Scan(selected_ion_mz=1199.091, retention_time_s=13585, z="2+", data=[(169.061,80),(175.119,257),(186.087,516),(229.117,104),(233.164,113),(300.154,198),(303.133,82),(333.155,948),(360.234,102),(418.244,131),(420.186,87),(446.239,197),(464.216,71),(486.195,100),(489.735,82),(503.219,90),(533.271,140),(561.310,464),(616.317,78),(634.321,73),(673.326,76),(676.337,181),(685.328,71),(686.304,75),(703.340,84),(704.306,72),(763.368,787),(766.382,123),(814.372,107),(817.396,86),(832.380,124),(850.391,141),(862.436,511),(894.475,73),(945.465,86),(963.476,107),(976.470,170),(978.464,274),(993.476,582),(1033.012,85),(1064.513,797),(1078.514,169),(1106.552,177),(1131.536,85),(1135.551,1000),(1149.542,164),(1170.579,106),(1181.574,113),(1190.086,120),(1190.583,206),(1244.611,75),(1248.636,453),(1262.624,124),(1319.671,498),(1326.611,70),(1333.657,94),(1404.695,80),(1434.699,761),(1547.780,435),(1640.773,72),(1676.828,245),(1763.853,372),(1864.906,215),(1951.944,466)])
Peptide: GQFISTSEIDALAAMVSDSNK[Carbamidomethyl]R
Match probability: 90%
Alternative assignments: none in contention
PTMs: carbamidomethylation on K21; Formula: C100H165N29O37S; Share of listed intensity explained: 86%; Cleavages seen: 20 of 21; Neutral mass: 2396.167 Da; Stretches of unproven order: S19-N20
Identified fragments: 1135.55: y10 | 333.16: b3 | 1064.51: y9 | 763.37: y6 | 1434.70: y13 | 993.48: y8 | 186.09: b2 | 862.44: y7 | 1319.67: y12 | 1951.94: y18 | 561.31: y4 | 1248.64: y11 | 1547.78: y14 | 1763.85: y16 | 175.12: y1 | 1676.83: y15 | 1864.91: y17 | 1190.58: parent-NH3++ | 300.15: internal-IDA | 446.24: b4 | 676.34: y5 | 1106.55: y20++ | 976.47: y18++ | 1149.54: b11 | 850.39: b8 | 533.27: b5 | 418.24: a4 | 1262.62: b12 | 832.38: b8-H2O | 1190.09: parent-H2O++ | 963.48: b9 | 1170.58: y21++ | 229.12: internal-ID | 360.23: y2 | 1333.66: b13 | 945.47: b9-H2O | 1033.01: y19++ | 1131.54: b11-H2O | 703.34: b7-H2O | 169.06: b2-NH3 | 1404.70: b14 | 1244.61: b12-H2O | 634.32: b6

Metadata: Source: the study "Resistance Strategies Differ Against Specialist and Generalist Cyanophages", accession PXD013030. Experimental condition: organism: Synechococcus; treatment: uninfected. Digestion: trypsin. Precursors were fragmented using HCD; instrument: Q Exactive.